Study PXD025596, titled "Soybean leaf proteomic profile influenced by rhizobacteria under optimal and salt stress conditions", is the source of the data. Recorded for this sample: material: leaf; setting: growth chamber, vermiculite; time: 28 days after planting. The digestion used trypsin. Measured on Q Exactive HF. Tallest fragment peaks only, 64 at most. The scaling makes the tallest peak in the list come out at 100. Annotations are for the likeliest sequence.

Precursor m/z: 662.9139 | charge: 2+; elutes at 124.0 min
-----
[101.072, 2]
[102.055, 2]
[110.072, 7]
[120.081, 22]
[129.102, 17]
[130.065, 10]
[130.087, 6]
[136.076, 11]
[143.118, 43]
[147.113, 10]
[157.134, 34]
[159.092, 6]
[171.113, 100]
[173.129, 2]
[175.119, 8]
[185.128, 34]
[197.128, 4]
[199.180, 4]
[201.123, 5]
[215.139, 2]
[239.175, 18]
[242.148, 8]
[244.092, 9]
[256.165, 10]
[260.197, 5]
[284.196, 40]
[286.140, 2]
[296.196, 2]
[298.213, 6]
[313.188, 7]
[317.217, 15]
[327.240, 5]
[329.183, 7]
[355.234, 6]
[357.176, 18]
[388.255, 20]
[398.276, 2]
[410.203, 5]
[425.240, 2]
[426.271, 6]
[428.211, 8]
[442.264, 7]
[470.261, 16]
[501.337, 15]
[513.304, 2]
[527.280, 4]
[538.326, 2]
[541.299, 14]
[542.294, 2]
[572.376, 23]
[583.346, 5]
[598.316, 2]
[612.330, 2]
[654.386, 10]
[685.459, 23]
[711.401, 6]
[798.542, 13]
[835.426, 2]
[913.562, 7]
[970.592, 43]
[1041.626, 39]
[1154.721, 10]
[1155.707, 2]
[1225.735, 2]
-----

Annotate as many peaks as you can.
{"y1-H2O": 129.10, "y1-NH3": 130.09, "a2": 143.12, "y1": 147.11, "AL-CO internal": 157.13, "b2": 171.11, "AL internal": 185.13, "LAG internal": 242.15, "AGD internal": 244.09, "ALA internal": 256.17, "y2": 260.20, "b3": 284.20, "GDI internal": 286.14, "IIA internal": 298.21, "ALAG internal": 313.19, "y3": 317.22, "a4": 327.24, "b4": 355.23, "LAGD internal": 357.18, "y4": 388.26, "y5": 501.34, "b6": 527.28, "y6": 572.38, "y7": 685.46, "y8": 798.54, "y9": 913.56, "y10": 970.59, "y11": 1041.63, "y12": 1154.72}

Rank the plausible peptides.
VALAGDIIALAGLK
Confidence in the match: 0.99

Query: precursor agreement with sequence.
Error in ppm: +0.5 (calculated m/z 662.9136).